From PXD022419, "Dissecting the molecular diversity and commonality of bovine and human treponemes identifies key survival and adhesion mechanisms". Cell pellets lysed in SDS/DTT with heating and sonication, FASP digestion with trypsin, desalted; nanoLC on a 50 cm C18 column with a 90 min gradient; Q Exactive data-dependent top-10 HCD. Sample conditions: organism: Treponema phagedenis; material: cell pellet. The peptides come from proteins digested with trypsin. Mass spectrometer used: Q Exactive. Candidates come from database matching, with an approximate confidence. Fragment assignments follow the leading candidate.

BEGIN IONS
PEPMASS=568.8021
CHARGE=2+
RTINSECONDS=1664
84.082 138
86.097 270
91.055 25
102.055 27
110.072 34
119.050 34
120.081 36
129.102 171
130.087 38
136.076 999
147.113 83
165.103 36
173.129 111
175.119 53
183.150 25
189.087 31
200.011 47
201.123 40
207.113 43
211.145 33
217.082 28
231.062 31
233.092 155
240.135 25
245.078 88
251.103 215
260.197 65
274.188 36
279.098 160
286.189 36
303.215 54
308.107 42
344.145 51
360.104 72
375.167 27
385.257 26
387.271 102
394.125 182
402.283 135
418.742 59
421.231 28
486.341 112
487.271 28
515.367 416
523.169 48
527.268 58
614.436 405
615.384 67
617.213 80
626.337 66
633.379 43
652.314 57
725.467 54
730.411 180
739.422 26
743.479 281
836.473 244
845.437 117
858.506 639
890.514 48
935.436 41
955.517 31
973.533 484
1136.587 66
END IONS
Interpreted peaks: 136.076 [imm. Y], 858.506 [y7], 973.533 [y8], 515.367 [y4], 614.436 [y5], 743.479 [y6], 86.097 [imm. L/I], 251.103 [a2], 394.125 [b3], 129.102 [y1-H2O], 279.098 [b2], 84.082 [imm. K-NH3], 402.283 [y3], 245.078 [DE internal], 147.113 [y1], 360.104 [DDE internal], 303.215 [y2], 725.467 [y6-H2O], 344.145 [DEV internal], 523.169 [b4], 130.087 [y1-NH3], 286.189 [y2-NH3], 955.517 [y8-H2O], 231.062 [DD internal], 217.082 [DE-CO internal], 487.271 [y8^2+], 102.055 [imm. E], 385.257 [y3-NH3]
Leading candidate: YDDEVIVRK
Probability: 99%
Calculated mass: 1135.5873 Da | Mass error: +2.0 ppm | Backbone bonds with an ion: 8 of 8 | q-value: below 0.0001 | Residues whose order the peaks leave open: none